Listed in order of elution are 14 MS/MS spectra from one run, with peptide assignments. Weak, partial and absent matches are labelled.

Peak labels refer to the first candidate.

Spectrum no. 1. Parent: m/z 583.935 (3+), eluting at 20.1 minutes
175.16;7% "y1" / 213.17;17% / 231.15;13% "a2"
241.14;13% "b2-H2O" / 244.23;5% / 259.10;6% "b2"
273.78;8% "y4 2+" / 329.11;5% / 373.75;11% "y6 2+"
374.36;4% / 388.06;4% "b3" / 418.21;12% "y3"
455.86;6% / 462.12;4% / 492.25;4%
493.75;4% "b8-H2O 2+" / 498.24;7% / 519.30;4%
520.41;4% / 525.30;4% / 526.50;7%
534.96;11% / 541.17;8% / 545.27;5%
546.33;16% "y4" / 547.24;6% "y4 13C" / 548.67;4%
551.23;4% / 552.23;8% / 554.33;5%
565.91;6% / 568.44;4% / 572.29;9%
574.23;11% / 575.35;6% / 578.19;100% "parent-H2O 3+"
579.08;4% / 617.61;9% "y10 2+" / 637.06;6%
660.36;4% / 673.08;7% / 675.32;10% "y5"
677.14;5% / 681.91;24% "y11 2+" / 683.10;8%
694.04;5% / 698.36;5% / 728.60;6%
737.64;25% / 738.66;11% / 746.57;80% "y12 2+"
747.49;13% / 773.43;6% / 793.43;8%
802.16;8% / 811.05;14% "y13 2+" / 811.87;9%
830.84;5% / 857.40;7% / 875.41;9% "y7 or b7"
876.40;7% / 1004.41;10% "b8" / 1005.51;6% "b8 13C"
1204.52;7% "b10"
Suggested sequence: [Acetyl]-SEEERTTEAEKNER
Estimated probability: 90%
Other contenders: -

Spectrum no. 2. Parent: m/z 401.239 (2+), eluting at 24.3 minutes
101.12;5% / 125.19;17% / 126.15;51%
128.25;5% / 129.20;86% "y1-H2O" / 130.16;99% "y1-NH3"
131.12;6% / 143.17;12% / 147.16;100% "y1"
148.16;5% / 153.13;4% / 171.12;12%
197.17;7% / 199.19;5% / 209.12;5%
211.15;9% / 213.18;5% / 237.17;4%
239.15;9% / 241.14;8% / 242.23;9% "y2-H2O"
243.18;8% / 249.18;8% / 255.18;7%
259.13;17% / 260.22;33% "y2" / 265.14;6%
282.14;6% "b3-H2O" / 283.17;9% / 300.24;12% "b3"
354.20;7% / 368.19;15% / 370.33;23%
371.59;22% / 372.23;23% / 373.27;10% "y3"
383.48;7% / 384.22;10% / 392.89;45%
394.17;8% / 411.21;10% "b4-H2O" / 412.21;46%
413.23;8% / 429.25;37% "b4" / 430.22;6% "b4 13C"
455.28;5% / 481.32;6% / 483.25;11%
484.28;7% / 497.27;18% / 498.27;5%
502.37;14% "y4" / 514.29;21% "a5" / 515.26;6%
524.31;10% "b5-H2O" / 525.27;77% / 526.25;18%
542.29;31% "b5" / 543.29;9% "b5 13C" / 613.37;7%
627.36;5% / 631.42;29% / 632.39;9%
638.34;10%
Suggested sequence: EGLELLK
Estimated probability: 60%
Other contenders: -

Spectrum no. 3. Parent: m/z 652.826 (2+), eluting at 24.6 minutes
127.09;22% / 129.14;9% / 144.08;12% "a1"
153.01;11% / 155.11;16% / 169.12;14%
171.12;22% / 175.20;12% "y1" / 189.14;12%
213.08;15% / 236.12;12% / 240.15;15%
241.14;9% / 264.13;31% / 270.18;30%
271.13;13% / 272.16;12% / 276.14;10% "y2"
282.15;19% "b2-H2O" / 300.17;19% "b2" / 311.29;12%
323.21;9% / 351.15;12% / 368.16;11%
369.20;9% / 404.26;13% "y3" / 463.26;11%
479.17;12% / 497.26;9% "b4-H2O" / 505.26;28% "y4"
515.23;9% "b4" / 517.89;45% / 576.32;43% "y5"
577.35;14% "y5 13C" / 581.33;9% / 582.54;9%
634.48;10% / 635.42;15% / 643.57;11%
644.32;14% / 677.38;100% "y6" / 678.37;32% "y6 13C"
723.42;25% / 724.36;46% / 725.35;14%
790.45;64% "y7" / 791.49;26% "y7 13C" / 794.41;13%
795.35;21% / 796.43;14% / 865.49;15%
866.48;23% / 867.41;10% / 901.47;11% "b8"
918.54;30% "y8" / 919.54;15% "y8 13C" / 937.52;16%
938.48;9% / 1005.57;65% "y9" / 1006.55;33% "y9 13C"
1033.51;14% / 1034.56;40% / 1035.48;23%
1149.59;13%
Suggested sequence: [Acetyl]-EQSQLTATQTR
Estimated probability: 70%
Other contenders: -

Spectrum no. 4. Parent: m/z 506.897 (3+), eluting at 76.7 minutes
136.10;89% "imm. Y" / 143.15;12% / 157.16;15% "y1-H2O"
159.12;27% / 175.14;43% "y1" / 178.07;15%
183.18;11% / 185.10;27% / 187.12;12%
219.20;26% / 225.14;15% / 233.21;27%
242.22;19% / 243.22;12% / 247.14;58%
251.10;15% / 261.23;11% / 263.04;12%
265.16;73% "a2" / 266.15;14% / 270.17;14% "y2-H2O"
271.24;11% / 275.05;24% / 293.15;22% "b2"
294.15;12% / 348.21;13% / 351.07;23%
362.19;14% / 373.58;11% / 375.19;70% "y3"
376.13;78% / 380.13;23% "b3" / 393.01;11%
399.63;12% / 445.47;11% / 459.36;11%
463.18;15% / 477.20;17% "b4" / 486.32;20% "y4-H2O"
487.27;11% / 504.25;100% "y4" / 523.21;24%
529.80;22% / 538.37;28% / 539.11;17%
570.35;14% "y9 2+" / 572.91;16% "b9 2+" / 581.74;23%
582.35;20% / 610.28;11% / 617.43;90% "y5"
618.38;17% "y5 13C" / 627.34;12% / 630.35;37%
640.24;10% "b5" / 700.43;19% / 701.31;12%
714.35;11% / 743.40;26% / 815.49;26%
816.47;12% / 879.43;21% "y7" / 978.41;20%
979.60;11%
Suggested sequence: [Acetyl]-SYSPYDM[Oxidation]LESIR
Estimated probability: 85%
Other contenders: -

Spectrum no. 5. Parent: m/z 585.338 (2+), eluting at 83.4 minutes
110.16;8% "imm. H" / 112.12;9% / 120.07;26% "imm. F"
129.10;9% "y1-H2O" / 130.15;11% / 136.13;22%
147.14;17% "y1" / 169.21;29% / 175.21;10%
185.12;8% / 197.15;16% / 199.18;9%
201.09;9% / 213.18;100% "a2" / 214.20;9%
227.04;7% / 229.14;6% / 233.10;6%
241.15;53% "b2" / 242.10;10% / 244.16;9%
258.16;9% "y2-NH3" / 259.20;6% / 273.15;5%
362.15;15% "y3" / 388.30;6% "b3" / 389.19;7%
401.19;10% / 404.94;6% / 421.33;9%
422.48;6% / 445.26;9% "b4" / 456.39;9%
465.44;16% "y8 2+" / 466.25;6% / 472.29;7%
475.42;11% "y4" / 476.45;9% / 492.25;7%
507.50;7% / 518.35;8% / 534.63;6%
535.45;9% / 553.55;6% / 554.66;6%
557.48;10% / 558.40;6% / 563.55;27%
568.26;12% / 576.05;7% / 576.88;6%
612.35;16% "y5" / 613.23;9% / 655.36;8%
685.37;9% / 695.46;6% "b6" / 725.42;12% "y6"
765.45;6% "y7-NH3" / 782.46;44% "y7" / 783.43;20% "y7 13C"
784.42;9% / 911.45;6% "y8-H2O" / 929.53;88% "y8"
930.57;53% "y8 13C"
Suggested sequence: [Delta:H(2)C(2)]-TLFGLHLSQK
Estimated probability: 70%
Other contenders: -

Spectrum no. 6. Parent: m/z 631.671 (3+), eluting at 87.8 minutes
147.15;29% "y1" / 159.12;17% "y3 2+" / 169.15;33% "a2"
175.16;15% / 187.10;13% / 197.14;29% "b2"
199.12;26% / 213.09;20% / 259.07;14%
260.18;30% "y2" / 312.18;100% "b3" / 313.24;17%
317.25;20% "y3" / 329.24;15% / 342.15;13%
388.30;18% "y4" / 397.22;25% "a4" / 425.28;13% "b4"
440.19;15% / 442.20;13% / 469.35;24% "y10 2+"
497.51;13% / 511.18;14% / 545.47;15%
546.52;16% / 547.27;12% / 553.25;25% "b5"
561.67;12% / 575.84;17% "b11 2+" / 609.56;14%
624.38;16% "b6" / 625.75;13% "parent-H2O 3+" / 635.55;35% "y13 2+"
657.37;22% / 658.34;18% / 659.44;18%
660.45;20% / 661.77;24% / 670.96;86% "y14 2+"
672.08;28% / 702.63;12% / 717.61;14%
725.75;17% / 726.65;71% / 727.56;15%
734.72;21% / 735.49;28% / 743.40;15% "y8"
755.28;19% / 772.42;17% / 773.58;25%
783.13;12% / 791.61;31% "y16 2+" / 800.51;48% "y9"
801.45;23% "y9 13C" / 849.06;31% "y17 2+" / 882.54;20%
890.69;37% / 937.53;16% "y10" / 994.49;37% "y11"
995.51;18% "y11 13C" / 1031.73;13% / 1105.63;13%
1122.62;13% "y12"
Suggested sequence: [Delta:H(2)C(2)]-IGDLQAFQGHGAGNLAGLK
Estimated probability: 80%
Other contenders: -

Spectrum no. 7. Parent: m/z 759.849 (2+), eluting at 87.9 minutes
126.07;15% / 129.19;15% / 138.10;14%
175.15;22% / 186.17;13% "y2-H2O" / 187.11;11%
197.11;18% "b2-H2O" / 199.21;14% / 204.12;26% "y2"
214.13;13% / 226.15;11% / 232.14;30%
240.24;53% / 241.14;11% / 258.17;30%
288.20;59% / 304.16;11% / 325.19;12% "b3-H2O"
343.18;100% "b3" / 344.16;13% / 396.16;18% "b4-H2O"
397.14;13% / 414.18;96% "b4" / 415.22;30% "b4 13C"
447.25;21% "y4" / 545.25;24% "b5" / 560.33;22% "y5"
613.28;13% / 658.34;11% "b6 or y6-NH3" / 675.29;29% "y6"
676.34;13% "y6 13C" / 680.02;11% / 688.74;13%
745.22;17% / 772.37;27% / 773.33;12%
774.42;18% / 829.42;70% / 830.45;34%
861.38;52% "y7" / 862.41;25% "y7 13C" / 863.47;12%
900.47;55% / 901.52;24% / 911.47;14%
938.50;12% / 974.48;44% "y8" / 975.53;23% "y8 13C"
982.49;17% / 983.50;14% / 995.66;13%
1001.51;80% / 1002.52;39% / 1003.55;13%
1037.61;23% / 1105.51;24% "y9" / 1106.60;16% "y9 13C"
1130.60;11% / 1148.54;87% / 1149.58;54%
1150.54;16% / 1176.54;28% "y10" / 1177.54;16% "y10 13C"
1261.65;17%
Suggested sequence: [Acetyl]-DGQAMLWDLNEGK
Estimated probability: 50%
Other contenders: -

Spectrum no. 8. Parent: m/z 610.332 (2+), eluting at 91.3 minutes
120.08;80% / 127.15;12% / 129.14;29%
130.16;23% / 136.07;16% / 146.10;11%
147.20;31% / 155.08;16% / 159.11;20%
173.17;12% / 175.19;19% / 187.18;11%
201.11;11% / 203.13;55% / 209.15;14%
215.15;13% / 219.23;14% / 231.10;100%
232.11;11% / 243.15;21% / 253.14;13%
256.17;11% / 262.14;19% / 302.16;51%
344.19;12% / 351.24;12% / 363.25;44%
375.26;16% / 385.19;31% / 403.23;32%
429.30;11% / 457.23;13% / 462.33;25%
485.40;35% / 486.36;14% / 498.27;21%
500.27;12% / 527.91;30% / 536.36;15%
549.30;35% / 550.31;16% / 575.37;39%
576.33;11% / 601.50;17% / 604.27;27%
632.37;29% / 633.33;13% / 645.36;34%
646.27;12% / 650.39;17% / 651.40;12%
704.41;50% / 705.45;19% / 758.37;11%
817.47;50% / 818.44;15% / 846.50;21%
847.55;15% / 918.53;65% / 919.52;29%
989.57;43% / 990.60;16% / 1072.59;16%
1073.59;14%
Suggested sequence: not identified

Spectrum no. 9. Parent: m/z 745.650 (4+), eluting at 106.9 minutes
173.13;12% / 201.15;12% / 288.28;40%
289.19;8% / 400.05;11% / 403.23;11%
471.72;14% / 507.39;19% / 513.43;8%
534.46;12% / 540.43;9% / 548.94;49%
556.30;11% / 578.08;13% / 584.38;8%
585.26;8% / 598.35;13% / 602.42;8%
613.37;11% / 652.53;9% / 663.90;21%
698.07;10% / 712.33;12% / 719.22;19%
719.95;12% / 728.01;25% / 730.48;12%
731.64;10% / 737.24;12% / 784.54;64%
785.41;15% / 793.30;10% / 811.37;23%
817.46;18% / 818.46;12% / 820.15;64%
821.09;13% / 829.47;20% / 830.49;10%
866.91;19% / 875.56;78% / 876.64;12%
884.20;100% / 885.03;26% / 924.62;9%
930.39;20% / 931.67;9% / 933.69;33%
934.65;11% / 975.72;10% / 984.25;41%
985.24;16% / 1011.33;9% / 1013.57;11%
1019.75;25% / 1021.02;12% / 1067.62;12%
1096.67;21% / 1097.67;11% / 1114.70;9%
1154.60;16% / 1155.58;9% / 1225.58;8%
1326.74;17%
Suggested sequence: none found

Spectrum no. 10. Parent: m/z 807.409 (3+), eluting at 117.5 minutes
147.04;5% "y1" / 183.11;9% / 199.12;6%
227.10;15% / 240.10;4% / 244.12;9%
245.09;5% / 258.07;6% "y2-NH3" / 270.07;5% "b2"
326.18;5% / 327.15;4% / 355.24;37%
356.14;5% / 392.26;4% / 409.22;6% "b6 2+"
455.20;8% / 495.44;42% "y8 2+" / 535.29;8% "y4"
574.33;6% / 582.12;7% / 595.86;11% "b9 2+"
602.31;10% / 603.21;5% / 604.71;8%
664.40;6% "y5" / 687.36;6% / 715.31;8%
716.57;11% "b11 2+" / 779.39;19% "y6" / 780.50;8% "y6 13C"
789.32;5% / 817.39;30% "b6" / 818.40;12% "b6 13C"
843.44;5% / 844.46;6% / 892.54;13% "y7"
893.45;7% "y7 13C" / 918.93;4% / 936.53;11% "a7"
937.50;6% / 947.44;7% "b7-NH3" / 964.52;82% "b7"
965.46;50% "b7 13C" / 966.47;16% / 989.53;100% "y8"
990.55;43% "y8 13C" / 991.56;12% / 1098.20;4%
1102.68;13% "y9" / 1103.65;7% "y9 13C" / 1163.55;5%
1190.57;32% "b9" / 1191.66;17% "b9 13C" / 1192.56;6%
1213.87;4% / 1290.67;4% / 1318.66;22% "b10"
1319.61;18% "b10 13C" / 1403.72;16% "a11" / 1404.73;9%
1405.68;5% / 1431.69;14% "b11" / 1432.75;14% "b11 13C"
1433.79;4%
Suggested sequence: [Acetyl]-INDRFEFPEQLPLDEFLQK
Estimated probability: 80%
Other contenders: -

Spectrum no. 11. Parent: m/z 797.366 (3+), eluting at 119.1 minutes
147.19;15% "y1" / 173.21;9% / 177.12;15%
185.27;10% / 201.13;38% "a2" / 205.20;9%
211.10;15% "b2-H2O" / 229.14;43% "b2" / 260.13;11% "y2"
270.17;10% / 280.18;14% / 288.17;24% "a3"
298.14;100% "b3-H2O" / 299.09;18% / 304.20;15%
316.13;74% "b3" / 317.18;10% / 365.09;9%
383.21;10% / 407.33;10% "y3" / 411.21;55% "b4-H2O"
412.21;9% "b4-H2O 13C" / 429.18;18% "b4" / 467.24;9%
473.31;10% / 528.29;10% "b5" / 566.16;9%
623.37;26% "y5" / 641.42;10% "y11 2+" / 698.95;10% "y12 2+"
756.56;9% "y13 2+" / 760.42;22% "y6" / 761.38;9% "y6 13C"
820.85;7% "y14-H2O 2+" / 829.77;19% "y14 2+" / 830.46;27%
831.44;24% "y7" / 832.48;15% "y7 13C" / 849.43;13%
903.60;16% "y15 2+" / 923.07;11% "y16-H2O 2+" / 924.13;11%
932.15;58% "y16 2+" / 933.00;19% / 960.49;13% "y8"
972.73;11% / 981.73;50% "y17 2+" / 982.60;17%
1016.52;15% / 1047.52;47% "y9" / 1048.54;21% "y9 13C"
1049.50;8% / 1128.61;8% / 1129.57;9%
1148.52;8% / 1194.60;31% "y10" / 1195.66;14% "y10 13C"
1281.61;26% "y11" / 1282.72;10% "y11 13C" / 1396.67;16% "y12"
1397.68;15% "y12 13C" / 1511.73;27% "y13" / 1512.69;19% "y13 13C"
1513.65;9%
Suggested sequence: [Acetyl]-DASIVGFFDDSFSEAHSEFLK
Estimated probability: 80%
Other contenders: -

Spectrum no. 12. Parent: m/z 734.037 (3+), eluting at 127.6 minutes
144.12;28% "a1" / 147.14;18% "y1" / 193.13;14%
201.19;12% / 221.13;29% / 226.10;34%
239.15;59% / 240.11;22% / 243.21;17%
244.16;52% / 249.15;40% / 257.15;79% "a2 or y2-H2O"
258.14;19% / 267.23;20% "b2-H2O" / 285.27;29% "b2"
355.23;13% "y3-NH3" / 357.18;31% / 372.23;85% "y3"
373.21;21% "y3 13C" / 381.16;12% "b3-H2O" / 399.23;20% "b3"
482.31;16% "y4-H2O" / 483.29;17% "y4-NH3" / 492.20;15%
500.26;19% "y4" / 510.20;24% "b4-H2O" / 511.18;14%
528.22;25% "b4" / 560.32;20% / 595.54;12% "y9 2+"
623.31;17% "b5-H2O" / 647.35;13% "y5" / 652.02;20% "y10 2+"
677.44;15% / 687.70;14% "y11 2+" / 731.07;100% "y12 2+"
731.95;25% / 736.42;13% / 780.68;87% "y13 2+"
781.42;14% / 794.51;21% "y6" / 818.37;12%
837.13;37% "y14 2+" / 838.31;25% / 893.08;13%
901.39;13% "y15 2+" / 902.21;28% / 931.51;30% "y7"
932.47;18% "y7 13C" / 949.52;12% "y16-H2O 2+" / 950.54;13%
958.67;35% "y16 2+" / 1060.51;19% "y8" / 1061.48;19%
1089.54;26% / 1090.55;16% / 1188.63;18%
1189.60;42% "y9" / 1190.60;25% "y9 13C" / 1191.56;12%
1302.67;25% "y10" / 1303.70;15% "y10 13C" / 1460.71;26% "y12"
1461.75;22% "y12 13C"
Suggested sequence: [Acetyl]-ELNELVSAIEEHFFQPQK
Estimated probability: 30%
Other contenders: -

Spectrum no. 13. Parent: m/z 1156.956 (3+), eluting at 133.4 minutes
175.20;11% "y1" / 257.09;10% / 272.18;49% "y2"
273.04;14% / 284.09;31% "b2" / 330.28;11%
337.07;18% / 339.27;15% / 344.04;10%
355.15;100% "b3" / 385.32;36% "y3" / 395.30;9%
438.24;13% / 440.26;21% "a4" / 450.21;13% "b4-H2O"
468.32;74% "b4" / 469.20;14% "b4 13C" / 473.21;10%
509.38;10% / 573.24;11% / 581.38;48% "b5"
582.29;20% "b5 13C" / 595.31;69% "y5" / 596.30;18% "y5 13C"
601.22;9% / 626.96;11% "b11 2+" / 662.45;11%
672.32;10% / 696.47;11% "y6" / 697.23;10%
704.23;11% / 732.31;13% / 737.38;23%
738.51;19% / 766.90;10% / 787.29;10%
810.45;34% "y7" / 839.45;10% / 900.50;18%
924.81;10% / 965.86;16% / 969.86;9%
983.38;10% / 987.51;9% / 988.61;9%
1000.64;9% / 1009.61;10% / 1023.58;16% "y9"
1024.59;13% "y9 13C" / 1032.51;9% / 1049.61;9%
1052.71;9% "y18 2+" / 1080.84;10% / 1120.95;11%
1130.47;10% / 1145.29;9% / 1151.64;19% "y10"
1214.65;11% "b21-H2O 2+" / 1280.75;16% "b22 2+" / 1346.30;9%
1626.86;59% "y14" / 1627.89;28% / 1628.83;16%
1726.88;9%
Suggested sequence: [Acetyl]-LQALIYPVLQALDFNTPSYQQNVNTPILPR
Estimated probability: 85%
Other contenders: -

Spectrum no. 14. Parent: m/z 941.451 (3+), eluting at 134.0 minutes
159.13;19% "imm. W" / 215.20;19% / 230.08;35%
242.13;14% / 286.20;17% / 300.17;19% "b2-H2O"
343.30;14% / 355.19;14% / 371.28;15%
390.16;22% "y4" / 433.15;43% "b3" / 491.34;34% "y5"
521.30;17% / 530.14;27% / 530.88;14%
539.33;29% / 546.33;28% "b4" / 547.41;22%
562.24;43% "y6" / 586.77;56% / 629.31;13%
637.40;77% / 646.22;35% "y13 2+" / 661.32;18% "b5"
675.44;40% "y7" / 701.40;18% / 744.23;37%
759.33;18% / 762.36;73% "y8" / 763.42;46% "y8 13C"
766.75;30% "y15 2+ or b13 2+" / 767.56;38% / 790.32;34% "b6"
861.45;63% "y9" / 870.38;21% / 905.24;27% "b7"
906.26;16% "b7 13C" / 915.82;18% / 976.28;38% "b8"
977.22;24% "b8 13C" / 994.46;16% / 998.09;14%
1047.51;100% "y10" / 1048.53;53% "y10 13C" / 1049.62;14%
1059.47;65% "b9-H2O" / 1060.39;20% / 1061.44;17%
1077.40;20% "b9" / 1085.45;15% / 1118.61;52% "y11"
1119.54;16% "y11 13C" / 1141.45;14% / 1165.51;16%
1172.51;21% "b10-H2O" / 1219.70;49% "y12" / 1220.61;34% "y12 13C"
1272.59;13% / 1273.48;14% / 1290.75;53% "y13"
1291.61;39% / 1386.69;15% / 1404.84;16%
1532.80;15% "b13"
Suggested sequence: [Acetyl]-M[Oxidation]QDLDEDATLTQLATAWVSLATGGEK
Estimated probability: 65%
Other contenders: -

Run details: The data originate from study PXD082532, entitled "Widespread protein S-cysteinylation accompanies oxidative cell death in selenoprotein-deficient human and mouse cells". Species listed for the study: Homo sapiens and Mus musculus. Conditions of this sample: extract: in-gel tryptic digest. Protease used: trypsin. For these measurements the instrument was Orbitrap Fusion Lumos and fragmentation was done by HCD. Fragment tolerance: 0.5 m/z.